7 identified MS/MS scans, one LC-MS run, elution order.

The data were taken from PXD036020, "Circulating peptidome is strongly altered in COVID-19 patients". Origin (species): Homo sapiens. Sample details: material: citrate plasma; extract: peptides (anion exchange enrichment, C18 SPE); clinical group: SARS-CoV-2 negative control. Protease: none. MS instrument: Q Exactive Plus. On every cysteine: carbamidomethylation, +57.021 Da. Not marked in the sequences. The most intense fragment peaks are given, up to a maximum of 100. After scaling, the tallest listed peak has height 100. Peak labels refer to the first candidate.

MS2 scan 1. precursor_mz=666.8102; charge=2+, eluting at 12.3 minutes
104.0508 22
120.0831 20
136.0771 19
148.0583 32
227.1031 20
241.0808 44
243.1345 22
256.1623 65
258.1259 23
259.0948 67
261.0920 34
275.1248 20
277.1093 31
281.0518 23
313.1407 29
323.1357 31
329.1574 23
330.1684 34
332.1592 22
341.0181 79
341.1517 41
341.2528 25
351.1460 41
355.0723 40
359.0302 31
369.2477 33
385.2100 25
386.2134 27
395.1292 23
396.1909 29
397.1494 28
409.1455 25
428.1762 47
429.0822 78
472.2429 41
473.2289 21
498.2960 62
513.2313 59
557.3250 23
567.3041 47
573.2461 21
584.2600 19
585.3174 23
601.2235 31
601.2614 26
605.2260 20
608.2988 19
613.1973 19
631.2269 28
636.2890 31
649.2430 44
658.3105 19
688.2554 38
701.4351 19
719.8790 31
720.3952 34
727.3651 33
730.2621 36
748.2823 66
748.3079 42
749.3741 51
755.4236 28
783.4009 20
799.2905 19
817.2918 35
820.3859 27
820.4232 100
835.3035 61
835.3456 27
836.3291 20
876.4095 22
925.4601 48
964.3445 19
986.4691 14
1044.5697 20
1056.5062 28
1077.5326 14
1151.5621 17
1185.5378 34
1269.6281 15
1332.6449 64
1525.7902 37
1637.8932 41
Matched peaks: immonium M = 104.0508; y(1) = 148.0583; b(3) = 256.1623; y(2)-H2O = 259.0948; a(4) = 341.2528; b(4) = 369.2477; b(5) = 498.2960; a(6) = 557.3250; b(6)-H2O = 567.3041; b(6) = 585.3174; internal PGGEME = 601.2235; y(7)-H2O = 730.2621; y(7) = 748.2823; y(8)-H2O = 817.2918; y(8) = 835.3035; b(10) = 925.4601; y(9) = 964.3445; b(11) = 1056.5062; b(12) = 1185.5378
Putative peptide: AAIIESPGGEMEE
Reliability: strong
Modifications: none; Monoisotopic mass: 1331.5915 Da; Mass error: +10.8 ppm; Bond coverage: 7 of 12; Residues the ladder does not order: A1-I3, P7-E10

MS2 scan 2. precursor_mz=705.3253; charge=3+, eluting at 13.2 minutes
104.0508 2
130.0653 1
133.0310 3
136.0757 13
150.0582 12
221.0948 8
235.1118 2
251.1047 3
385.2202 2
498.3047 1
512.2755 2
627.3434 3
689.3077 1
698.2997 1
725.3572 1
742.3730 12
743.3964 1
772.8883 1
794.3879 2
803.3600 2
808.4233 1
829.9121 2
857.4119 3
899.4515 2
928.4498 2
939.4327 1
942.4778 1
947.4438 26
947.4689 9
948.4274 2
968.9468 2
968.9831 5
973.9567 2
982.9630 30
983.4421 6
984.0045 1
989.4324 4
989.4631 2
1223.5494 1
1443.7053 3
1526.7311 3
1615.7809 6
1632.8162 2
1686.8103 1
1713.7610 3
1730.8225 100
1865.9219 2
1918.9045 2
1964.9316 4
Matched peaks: immonium M = 104.0508; immonium Y = 136.0757; y(1) = 150.0582; y(2) = 221.0948; b(3) = 385.2202; b(4) = 498.3047; b(5) = 627.3434; b(6)-NH3 = 725.3572; b(6) = 742.3730; b(13)^2 = 772.8883; b(15)-NH3^2 = 857.4119; b(7) = 928.4498; b(16)^2 = 947.4438; b(17)-H2O^2 = 973.9567; b(17)^2 = 982.9630; b(12) = 1443.7053; b(13)-H2O = 1526.7311; b(14) = 1615.7809; b(15)-NH3 = 1713.7610; b(15) = 1730.8225; b(17) = 1964.9316
Putative peptide: RVELEDWNGRTSTADYAM
Reliability: very strong
Modifications: none; Monoisotopic mass: 2112.9535 Da; Mass error: +0.3 ppm; Bond coverage: 11 of 17; Residues the ladder does not order: R1-E3, N8-S12

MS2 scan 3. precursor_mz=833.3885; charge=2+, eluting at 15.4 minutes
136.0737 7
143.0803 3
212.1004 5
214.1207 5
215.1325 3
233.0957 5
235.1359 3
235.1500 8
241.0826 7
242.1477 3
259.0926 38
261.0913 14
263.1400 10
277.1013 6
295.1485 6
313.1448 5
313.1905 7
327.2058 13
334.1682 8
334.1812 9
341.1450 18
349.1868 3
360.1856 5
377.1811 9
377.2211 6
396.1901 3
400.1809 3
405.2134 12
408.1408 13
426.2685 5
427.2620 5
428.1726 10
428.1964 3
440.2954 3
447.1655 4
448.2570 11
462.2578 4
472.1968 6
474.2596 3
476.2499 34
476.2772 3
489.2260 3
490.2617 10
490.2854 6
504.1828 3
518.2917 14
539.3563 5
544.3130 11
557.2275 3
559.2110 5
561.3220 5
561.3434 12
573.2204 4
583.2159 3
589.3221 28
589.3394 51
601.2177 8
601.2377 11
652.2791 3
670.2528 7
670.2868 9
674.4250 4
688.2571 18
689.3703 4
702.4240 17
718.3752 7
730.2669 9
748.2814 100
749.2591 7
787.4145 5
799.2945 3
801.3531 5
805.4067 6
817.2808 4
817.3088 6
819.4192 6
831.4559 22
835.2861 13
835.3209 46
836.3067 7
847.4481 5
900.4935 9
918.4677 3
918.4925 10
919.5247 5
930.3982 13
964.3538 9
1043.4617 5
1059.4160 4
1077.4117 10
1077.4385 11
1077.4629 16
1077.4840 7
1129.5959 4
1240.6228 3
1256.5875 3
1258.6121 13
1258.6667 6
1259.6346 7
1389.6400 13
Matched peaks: immonium Y = 136.0737; internal AA = 143.0803; internal AAA = 214.1207; internal EM-CO = 233.0957; internal VAA = 242.1477; y(2)-H2O = 259.0926; internal EM = 261.0913; b(2) = 263.1400; y(2) = 277.1013; b(3) = 334.1812; internal PGGE = 341.1450; a(4) = 377.2211; b(4) = 405.2134; y(3) = 408.1408; a(5) = 448.2570; b(5) = 476.2499; a(6) = 561.3434; b(6) = 589.3394; a(7) = 674.4250; b(7) = 702.4240; y(7)-H2O = 730.2669; y(7) = 748.2814; y(8)-H2O = 817.3088; b(8) = 831.4559; y(8) = 835.3209; b(9)-H2O = 900.4935; b(9) = 918.4925; y(9) = 964.3538; y(10)-H2O = 1059.4160; y(10) = 1077.4385; b(12) = 1129.5959; b(13)-H2O = 1240.6228; b(13) = 1258.6121
Putative peptide: YVAAAIIESPGGEMEE
Reliability: very strong
Modifications: none; Monoisotopic mass: 1664.7604 Da; Mass error: +1.3 ppm; Bond coverage: 11 of 15; Residues the ladder does not order: Y1-V2, P10-G12

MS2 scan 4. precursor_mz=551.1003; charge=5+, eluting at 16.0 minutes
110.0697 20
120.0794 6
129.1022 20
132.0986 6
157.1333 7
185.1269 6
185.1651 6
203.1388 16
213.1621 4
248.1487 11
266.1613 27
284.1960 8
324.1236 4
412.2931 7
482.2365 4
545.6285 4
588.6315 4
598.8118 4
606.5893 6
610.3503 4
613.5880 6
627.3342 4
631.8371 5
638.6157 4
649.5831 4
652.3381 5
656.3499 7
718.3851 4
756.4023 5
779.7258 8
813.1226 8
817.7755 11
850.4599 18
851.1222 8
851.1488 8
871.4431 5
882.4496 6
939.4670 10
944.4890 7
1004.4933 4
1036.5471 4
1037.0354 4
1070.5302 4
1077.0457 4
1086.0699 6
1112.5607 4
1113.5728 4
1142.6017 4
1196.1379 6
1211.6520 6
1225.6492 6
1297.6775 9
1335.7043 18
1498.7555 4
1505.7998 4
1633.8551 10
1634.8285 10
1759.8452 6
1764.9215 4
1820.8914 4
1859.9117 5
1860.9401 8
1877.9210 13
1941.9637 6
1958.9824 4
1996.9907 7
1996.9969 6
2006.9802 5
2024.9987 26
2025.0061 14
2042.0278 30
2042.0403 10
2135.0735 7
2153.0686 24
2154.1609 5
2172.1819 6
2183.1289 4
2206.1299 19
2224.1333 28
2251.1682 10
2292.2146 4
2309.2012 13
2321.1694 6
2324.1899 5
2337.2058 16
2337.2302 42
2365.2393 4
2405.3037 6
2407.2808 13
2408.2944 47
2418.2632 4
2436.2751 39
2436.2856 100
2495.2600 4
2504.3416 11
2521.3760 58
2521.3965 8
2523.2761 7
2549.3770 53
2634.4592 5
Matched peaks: immonium H = 110.0697; immonium F = 120.0794; y(2)-H2O = 185.1269; y(2) = 203.1388; b(2)-H2O = 248.1487; b(2) = 266.1613; internal ALV = 284.1960; internal KALV = 412.2931; b(4) = 482.2365; b(14)^3 = 545.6285; b(15)^3 = 588.6315; b(6) = 652.3381; b(22)^3 = 850.4599; b(15)^2 = 882.4496; b(16)^2 = 939.4670; b(17)-NH3^2 = 1004.4933; b(18)^2 = 1077.0457; b(19)^2 = 1112.5607; b(11) = 1335.7043; b(13) = 1505.7998; b(14) = 1634.8285; b(16)-H2O = 1859.9117; b(16) = 1877.9210; a(17) = 1996.9969; b(17)-H2O = 2006.9802; b(17) = 2024.9987; b(18)-H2O = 2135.0735; b(18) = 2153.0686; y(19)-NH3 = 2154.1609; b(19)-H2O = 2206.1299; b(19) = 2224.1333; b(20) = 2337.2058; a(21) = 2408.2944; b(21)-H2O = 2418.2632; b(21) = 2436.2751; a(22) = 2521.3760; b(22) = 2549.3770
Putative peptide: HKSEVAHRFKDLGEENFKALVLIA
Reliability: strong
Modifications: none; Monoisotopic mass: 2750.4868 Da; Mass error: -7.9 ppm; Bond coverage: 14 of 23; Residues the ladder does not order: H1-K2, S3-E4, V5-A6, H7-D11, L12-G13, I23-A24

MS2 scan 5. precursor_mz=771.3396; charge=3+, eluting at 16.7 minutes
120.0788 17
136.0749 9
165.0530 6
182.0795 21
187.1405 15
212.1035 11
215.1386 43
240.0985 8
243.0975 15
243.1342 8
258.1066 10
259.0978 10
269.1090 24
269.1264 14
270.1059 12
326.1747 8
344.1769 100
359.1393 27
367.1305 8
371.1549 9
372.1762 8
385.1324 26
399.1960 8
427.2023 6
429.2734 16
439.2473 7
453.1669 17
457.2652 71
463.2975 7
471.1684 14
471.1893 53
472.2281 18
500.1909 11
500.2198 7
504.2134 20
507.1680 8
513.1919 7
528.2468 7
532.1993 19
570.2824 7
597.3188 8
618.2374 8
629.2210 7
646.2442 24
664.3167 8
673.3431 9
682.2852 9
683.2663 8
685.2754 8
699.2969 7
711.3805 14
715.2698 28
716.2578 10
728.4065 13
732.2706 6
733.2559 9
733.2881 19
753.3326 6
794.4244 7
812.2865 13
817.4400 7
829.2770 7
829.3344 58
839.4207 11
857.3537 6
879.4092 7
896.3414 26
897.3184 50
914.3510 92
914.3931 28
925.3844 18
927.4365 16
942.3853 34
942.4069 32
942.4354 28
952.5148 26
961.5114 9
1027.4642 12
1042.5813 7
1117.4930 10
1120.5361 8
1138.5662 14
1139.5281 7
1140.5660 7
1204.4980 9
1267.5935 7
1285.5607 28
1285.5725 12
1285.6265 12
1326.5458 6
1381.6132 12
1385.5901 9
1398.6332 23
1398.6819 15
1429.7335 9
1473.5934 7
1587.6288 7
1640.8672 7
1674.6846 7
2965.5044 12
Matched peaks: immonium F = 120.0788; immonium Y = 136.0749; y(1) = 182.0795; a(2) = 187.1405; b(2) = 215.1386; y(2) = 269.1090; internal PGN = 269.1264; internal PDG = 270.1059; b(3)-H2O = 326.1747; b(3) = 344.1769; internal PNM[+15.9949] = 359.1393; internal PDGD = 385.1324; a(4) = 429.2734; b(4)-H2O = 439.2473; b(4) = 457.2652; y(4)-NH3 = 513.1919; internal PDGDF = 532.1993; internal PDGDFN = 646.2442; y(8)-H2O = 896.3414; y(8)-NH3 = 897.3184; y(8) = 914.3510; b(9) = 927.4365; b(11)-H2O = 1120.5361; b(12) = 1285.5725; b(13)-NH3 = 1381.6132; y(12) = 1385.5901; b(13) = 1398.6332; y(14) = 1587.6288
Putative peptide: TLEIPGNSDPNM[+15.9949]IPDGDFNSY
Reliability: strong
Modifications: oxidation on M12; Monoisotopic mass: 2310.9951 Da; Mass error: +0.8 ppm; Bond coverage: 9 of 20; Residues the ladder does not order: T1-L2, P5-N7, S8-D9, P10-M12, P14-N19

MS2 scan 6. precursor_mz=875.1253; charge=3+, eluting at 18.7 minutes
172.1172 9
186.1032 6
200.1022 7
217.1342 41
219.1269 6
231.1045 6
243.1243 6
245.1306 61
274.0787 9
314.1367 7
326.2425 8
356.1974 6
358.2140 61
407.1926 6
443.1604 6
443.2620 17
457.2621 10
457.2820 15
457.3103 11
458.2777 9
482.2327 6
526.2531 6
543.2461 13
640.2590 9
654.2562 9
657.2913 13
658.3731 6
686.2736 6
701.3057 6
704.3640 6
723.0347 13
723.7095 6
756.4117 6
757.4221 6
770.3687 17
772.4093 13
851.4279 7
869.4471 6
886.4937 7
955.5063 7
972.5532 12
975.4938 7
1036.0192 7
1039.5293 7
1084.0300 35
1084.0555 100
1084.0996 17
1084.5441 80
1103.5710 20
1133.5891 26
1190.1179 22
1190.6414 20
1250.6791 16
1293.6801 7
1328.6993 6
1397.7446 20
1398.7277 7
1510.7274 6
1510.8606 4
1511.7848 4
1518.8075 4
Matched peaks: y(2)-H2O = 200.1022; a(2) = 217.1342; b(2) = 245.1306; internal PTD = 314.1367; internal IIV = 326.2425; b(3) = 358.2140; y(4) = 443.2620; b(4) = 457.2820; internal PTDTQ = 543.2461; y(7) = 757.4221; precursor-NH3^3 = 869.4471; y(9)-NH3 = 955.5063; y(9) = 972.5532; y(19)^2 = 1084.0555; y(10) = 1103.5710; y(20)^2 = 1133.5891; y(21)^2 = 1190.1179; y(11) = 1250.6791; y(12) = 1397.7446
Putative peptide: MIIVPTDTQNIFFMSKVTNPKQA
Reliability: strong
Modifications: none; Monoisotopic mass: 2622.3550 Da; Mass error: -0.3 ppm; Bond coverage: 9 of 22; Residues the ladder does not order: M1-I2, P5-I11, S15-K16, V17-N19, P20-A23

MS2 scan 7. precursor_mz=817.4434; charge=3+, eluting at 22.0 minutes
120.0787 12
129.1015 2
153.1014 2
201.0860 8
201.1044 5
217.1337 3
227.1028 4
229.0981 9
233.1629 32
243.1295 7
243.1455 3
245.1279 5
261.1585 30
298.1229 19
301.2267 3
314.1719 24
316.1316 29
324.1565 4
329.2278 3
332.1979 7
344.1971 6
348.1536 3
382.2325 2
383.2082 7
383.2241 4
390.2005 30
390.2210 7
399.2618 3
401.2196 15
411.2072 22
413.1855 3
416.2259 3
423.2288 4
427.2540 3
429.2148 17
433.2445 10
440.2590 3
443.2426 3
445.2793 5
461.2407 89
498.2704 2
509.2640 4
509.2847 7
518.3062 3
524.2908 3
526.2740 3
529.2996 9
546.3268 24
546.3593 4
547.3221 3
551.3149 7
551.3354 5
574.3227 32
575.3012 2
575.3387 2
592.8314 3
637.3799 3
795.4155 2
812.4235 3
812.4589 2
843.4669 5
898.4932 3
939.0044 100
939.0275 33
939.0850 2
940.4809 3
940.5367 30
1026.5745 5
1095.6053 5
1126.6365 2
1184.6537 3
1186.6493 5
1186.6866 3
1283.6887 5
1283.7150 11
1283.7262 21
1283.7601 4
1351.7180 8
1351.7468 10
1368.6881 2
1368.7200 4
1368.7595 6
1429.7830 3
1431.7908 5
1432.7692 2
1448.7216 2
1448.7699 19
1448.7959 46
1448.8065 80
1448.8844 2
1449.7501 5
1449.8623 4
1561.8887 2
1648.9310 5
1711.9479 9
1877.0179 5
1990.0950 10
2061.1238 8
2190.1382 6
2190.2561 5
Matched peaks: immonium F = 120.0787; internal EA = 201.0860; internal PF-CO = 217.1337; internal PE = 227.1028; a(2) = 233.1629; b(2)-H2O = 243.1455; internal PF = 245.1279; b(2) = 261.1585; internal PMS-H2O = 298.1229; internal LEA = 314.1719; internal PMS = 316.1316; internal PPE = 324.1565; internal PFV = 344.1971; b(3) = 390.2005; internal LEAI = 427.2540; internal IPMS = 429.2148; a(4) = 433.2445; b(4) = 461.2407; y(4) = 509.2847; internal KFNK = 518.3062; internal PMSIP = 526.2740; a(5) = 546.3268; b(5) = 574.3227; y(5) = 637.3799; y(7) = 898.4932; y(16)^2 = 939.0044; y(8) = 1026.5745; y(19)^2 = 1095.6053; y(11) = 1351.7468; y(12)-NH3 = 1431.7908; y(12) = 1448.7959; y(13) = 1561.8887; y(14) = 1648.9310; y(16) = 1877.0179; y(17) = 1990.0950; y(18) = 2061.1238; y(19) = 2190.1382
Putative peptide: FLEAIPMSIPPEVKFNKPFVF
Reliability: very strong
Modifications: none; Monoisotopic mass: 2449.3120 Da; Mass error: -1.5 ppm; Bond coverage: 12 of 20; Residues the ladder does not order: F1-L2, P6-M7, P11-V13, F15-N16, P18-F21